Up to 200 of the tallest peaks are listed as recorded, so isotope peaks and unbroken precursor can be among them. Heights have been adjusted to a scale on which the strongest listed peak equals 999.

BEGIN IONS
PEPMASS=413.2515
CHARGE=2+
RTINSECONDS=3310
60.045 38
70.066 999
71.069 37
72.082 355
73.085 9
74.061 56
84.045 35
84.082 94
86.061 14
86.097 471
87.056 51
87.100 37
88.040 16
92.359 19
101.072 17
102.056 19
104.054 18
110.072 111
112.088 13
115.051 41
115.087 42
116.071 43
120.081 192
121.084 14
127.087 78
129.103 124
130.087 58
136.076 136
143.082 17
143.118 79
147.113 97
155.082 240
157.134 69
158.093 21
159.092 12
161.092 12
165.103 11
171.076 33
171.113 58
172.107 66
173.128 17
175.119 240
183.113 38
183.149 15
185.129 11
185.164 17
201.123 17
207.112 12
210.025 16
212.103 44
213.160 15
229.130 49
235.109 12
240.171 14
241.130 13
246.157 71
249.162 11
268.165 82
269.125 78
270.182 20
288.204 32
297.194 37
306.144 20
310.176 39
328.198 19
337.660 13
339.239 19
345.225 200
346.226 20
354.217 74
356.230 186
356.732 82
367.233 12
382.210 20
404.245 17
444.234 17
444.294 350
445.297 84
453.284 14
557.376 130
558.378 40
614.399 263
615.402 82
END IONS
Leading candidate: GGPGLVVAR
Chance of being right: 0.99
Modifications: none | Mass error: +1.9 ppm | Residues the ladder does not order: none
Ion assignments:
P immonium 70.07
P immonium iso1 71.07
V immonium 72.08
V immonium iso1 73.09
L/I immonium 86.10
a2 87.06
L/I immonium iso1 87.10
R-NH3 immonium 112.09
b2 115.05
internal GP-CO 127.09
internal GL-CO 143.12
internal GP 155.08
y1-NH3 158.09
internal GL 171.11
y1 175.12
internal LV-CO 185.16
b3 212.10
internal LV 213.16
y2-NH3 229.13
a4 241.13
y2 246.16
internal PGL 268.17
b4 269.13
internal GLV 270.18
y3-NH3 328.20
y3 345.23
y3 iso1 346.23
a5 354.22
y7++ 356.23
y7++ iso1 356.73
internal PGLV 367.23
b5 382.21
precursor-H2O++ 404.25
y4 444.29
y4 iso1 445.30
y5 557.38
y5 iso1 558.38
y6 614.40
y6 iso1 615.40

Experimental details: The sample originates from Glycine max. Conditions of this sample: material: leaf; setting: growth chamber, vermiculite; time: 28 days after planting. Enzyme used for proteolysis: trypsin. Source instrument: Q Exactive HF.